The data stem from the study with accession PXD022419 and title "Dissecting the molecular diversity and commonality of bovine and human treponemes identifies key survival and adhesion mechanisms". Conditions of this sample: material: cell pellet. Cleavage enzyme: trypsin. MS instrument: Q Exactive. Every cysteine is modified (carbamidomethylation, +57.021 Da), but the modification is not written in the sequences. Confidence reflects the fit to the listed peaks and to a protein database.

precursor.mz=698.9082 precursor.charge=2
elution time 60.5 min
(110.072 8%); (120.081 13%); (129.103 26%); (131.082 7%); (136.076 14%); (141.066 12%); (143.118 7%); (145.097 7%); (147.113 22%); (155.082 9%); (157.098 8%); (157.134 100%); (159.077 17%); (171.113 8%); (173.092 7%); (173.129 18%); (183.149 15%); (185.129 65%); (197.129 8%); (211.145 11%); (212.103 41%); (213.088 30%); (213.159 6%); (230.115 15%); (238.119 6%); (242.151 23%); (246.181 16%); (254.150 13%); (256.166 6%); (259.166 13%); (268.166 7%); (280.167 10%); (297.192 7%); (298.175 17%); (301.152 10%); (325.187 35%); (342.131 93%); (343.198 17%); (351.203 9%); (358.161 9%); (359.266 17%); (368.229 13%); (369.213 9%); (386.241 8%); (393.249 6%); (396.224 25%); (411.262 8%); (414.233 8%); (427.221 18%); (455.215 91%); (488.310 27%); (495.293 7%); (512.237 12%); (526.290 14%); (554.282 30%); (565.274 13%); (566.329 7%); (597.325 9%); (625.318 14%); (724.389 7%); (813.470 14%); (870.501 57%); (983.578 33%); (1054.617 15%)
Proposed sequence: ALGTALGIPDELVK 99%
Mods: none | Error: +3.2 ppm | Backbone bonds with an ion: 10 of 13 | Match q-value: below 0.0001 | Source protein: GMP synthase [glutamine-hydrolyzing] (guaA, A0AA87NSI4) | Position in protein: 376-389 | Precursor neutral mass: 1395.802 Da | Stretches of unproven order: A1-L2, I8-D10
Annotation: y1-H2O 129.103, y1 147.113, a2 157.134, b2 185.129, int. GTA-H2O 212.103, int. GTA 230.115, b3 242.151, y2 246.181, int. GIP 268.166, b4-H2O 325.187, int. PDE 342.131, b4 343.198, int. DEL 358.161, y3 359.266, a5 386.241, b5-H2O 396.224, b5 414.233, int. IPDE 455.215, y4 488.310, int. PDELV 554.282, b7-H2O 566.329, y7 813.470, y8 870.501, y9 983.578, y10 1054.617